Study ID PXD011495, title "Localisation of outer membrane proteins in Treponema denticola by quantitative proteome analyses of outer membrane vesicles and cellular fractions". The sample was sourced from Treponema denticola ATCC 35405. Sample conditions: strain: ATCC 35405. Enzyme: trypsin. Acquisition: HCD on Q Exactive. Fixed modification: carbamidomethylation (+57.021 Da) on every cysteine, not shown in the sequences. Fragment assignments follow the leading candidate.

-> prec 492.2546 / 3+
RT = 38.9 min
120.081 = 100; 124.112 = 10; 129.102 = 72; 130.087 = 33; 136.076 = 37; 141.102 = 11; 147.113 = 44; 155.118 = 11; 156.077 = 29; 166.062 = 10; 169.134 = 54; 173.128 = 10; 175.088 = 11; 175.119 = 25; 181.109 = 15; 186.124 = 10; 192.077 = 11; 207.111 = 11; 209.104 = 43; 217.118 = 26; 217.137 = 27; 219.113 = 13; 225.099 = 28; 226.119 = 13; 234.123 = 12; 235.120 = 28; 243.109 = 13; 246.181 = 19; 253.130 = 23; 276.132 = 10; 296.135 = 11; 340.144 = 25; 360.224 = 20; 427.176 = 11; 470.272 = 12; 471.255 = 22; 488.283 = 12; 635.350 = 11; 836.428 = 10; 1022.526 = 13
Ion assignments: y1+ +K (147.113) | y2+ +V (246.181) | y3+ +N (360.224) | y4+ +Q (488.283) | y5+ +F (635.350) | y7+ +NS (836.428) | y9+ +SV (1022.526) | y1-H2O+ (129.102) | y1-NH3+ (130.087) | y4-H2O+ (470.272) | y4-NH3+ (471.255) | a2+ (217.137) | AHS internal (296.135) | MAH internal (340.144) | MAHS internal (427.176) | immonium F (120.081)
Best hit: IMAHSVNSFQNVK
Match confidence: almost certain
PTMs: none
Formula: C64H103N19O19S
Monoisotopic mass: 1473.7398 Da
Matched intensity: 49%
Backbone bonds with an ion: 7 of 12
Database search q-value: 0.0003
Protein match: Uncharacterized protein (TDE_0585, Q73Q59)
Observed mass: 1473.742 Da
Order not shown by the fragments: I1-H4, S5-V6, N7-S8